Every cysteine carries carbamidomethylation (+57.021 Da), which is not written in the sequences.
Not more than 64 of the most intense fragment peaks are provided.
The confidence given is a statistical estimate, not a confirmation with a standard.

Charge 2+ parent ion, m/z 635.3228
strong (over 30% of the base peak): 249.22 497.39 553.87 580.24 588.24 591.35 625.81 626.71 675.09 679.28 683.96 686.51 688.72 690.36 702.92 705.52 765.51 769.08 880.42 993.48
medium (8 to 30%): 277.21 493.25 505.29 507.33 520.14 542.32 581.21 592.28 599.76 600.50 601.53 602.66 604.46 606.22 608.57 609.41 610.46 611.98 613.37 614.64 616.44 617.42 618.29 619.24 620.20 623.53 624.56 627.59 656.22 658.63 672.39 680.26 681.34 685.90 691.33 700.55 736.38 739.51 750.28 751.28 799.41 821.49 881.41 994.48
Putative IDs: {"YLIDEETMKK": "98%"}
Mods: none
Formula: C56H92N12O19S
Mass error: -0.9 ppm
Bonds covered: 5 of 9
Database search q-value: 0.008
Protein match: 14-3-3 protein zeta (CGI_10014966, K1P9N7)
Residues: 106-115
Precursor neutral mass: 1268.631 Da
Order taken from the database: T7-K10
Fragment ions: 626.71 precursor-H2O^2, 880.42 y7, 993.48 y8, 765.51 y6, 497.39 y8^2, 553.87 y9^2, 249.22 a2, 994.48 y8 M+1, 881.41 y7 M+1, 277.21 b2, 505.29 b4, 507.33 y4

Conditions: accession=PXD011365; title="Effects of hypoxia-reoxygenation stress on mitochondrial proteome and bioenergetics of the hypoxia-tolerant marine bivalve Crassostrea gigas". The origin of the sample is Magallana gigas. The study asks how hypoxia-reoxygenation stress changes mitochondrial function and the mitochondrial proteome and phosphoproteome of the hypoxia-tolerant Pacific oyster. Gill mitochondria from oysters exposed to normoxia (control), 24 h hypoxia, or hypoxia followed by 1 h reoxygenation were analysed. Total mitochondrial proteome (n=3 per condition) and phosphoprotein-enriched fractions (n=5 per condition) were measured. Conditions of this sample: material: gill mitochondria; extract: phosphoprotein-enriched mitochondrial proteins. Proteins were subjected to digestion with trypsin. Fragment m/z values are accurate only to about 0.5.